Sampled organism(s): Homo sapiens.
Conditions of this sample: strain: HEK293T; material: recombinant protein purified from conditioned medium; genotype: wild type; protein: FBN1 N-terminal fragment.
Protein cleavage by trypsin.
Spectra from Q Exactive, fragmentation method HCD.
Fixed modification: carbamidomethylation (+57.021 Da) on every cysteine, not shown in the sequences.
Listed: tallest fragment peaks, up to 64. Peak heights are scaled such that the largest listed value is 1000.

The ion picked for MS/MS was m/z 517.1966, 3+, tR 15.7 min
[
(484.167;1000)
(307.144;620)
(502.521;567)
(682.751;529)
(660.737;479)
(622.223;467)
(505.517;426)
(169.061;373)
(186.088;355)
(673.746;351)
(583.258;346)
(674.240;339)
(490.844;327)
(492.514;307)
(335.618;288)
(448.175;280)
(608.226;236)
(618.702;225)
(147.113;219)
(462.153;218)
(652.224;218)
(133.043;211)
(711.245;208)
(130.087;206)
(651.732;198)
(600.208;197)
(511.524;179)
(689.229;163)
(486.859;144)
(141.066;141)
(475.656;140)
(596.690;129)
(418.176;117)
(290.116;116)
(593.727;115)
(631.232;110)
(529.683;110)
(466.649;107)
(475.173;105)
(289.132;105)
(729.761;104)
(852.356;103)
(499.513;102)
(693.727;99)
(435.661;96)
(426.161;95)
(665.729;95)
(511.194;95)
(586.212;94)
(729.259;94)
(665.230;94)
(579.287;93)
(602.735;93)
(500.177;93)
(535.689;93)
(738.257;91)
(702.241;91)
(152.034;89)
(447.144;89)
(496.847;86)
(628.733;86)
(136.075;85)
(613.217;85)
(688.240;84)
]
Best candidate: GQCVNTPGDFECK with a calcium ion in place of two protons (+37.947 Da); the site is not settled
Certainty: 40%
Could also be: something else - 60%
Ion assignments: y1 147.11 | y2 307.14 | y4 583.26 | y10 2+ 602.74 | y11 2+ 682.75 | b2 186.09 | y1-NH3 130.09 | y2-H2O 289.13 | y2-NH3 290.12 | y3-H2O 418.18 | y10-H2O 2+ 593.73 | y11-H2O 2+ 673.75 | y11-NH3 2+ 674.24 | b2-NH3 169.06 | prec-H2O 3+ 511.19 | prec-NH3 3+ 511.52 | imm. C(cam) 133.04